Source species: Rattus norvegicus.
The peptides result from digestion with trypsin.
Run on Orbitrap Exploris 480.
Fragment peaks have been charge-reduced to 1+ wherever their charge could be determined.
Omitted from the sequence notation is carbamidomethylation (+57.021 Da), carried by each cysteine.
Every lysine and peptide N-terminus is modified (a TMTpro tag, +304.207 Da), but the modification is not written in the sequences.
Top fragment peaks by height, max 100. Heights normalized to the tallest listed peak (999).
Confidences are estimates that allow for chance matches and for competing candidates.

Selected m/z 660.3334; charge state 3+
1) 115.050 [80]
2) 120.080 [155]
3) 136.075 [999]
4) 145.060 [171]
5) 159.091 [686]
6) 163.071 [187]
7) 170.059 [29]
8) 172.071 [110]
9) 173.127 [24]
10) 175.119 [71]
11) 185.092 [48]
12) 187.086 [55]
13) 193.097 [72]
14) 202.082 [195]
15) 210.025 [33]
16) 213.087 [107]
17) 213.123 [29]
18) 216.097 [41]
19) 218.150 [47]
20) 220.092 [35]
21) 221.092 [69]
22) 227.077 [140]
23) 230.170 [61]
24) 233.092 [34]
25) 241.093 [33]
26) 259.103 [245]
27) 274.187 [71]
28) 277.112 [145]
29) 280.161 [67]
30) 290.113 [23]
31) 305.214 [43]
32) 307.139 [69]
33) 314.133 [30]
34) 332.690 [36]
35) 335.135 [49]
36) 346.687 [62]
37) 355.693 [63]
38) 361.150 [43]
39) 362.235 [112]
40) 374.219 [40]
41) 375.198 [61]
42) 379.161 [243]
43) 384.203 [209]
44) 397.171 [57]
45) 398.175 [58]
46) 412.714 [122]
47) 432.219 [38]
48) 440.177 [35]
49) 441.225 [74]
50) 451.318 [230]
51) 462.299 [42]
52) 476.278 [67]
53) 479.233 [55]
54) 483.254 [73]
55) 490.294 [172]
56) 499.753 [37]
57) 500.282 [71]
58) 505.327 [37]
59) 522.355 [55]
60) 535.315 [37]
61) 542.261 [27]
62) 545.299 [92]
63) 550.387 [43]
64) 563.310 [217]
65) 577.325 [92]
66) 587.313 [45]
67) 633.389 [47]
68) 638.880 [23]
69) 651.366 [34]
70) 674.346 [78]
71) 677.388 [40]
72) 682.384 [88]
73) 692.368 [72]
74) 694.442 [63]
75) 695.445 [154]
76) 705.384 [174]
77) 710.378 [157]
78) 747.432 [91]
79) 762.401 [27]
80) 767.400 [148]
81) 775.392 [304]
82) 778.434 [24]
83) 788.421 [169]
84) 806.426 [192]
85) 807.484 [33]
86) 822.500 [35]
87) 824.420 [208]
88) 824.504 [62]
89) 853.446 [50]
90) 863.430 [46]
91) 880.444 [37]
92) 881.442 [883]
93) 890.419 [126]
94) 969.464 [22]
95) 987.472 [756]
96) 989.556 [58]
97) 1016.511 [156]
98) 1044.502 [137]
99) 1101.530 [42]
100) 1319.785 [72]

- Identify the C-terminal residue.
  R = arginine.

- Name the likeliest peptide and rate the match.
  GQSQTWPDTSSPEVR
How sure: 0.99

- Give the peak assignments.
  y(1) +R = 175.119; y(2) +V = 274.187; y(4) +PE = 500.282; y(5) +S = 587.313; y(6) +S = 674.346; y(7) +T = 775.392; y(8) +D = 890.419; y(9) +P = 987.472; b(1) +G = 362.235; b(2) +Q = 490.294; b(3) +S = 577.325; b(4) +Q = 705.384; b(5) +T = 806.426; y(4)-NH3 = 483.254; y(9)-H2O = 969.464; b(5)-H2O = 788.421; a(2) = 462.299; a(4) = 677.388; a(5) = 778.434; internal PDT = 314.133; imm. W = 159.091; whole tag = 305.214

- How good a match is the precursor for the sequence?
  The error is +3.4 ppm, given a calculated m/z of 660.3312.

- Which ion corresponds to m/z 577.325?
  m/z 577.325: b(3), the first 3 residues (GQS), charge 1+.

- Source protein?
  Serine/arginine repetitive matrix 2 (Srrm2, A0A8I6A2Y2), residues 1030 to 1044.